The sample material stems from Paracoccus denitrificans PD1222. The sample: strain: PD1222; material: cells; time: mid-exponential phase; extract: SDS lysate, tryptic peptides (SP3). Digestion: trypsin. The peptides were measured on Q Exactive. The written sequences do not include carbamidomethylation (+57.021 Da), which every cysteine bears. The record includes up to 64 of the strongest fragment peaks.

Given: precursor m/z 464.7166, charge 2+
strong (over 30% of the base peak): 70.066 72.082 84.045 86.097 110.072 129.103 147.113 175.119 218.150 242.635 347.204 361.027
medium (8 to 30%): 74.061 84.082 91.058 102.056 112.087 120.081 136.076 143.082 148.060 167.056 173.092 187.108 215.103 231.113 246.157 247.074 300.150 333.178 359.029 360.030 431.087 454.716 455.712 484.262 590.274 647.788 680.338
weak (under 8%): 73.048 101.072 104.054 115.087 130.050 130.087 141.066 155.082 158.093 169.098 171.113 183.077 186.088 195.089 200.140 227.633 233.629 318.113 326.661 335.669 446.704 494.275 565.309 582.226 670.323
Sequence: [Gln->pyro-Glu]-QFADHTAR [99%]
Elemental formula: C40H57N13O13
Calculated monoisotopic mass: 927.4199 Da
Precursor mass error: -1.3 ppm
Share of listed intensity explained: 31%
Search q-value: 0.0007
Stretches of unproven order: Q1-F2
Peaks accounted for: y1 at 175.12; y2 at 246.16; y3 at 347.20; y4 at 484.26; y4 2+ at 242.64; y5 2+ at 300.15; y6 at 670.32; y6 2+ at 335.67; b5 at 582.23; y1-NH3 at 158.09; y4-H2O 2+ at 233.63; y6-H2O 2+ at 326.66; a1 at 84.05; a2 at 231.11; precursor-H2O 2+ at 455.71; imm T at 74.06; imm Q at 101.07; imm H at 110.07; imm R-NH3 at 112.09; imm F at 120.08